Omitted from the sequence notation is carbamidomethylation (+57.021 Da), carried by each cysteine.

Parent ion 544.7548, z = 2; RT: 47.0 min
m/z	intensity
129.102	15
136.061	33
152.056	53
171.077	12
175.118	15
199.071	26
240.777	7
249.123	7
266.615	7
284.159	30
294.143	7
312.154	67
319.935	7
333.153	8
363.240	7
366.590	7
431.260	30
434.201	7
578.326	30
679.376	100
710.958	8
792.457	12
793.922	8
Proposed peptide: S[Phospho]EITFGQVK
Confidence in the match: 99%
PTMs: phosphorylation on S1
Calculated monoisotopic mass: 1087.4951 Da
Share of listed intensity explained: 60%
Bonds covered: 4 of 8
Precursor neutral mass: 1087.495 Da
What each peak is:
679.376,y6
312.154,b3-H3PO4
578.326,y5
431.260,y4
199.071,b2-H3PO4
129.102,y1-H2O
792.457,y7
333.153,internal-FGQ
434.201,internal-TFGQ
249.123,internal-TF

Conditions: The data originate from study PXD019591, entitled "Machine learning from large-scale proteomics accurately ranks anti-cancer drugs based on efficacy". The sample derives from Homo sapiens. Experimental condition: material: cancer cell line. The protease here was trypsin. Measurements were performed with Q Exactive Plus as the instrument.